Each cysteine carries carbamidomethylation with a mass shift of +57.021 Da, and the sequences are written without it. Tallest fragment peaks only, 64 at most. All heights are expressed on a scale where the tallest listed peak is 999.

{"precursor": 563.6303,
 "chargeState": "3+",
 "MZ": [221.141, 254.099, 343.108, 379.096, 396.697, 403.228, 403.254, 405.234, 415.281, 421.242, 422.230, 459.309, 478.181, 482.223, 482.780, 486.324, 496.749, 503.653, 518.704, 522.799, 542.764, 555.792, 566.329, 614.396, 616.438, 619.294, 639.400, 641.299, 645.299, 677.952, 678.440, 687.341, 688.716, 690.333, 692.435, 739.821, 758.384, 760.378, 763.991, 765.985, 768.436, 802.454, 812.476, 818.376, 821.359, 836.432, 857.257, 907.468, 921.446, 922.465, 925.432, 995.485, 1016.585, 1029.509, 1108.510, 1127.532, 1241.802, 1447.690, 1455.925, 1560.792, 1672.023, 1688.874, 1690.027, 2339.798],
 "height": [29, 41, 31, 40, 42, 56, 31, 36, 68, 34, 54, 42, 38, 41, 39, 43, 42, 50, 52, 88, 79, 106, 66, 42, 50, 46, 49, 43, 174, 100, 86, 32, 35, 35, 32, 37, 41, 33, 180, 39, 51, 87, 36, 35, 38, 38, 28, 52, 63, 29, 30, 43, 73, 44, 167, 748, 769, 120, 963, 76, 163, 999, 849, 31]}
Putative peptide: KLFIHEYISGYYR, 0.90
Modified residues: none
Monoisotopic mass: 1687.8722 Da
Error: -1.9 ppm
Backbone bonds with an ion: 6 of 12
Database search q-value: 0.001
Source protein: Broad substrate specificity ATP-binding cassette transporter ABCG2 (Abcg2, Q7TMS5)
Residues: 453-465
Organism: Mus musculus
Precursor neutral mass: 1687.869 Da
Order not shown by the fragments: F3-H5, S9-R13
Identified fragments:
y5 645.299
y6 758.384
y7 921.446
y11 1447.690
y12 1560.792
b5 639.400
b6 768.436
b8²⁺ 522.799
p 1688.874

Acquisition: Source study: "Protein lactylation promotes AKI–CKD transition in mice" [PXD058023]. Biological source: Mus musculus. Recorded for this sample: material: kidney. Digestion enzyme: trypsin. Spectra were acquired on timsTOF Pro. Fragments with a clear isotope pattern were recalculated as singly charged ions.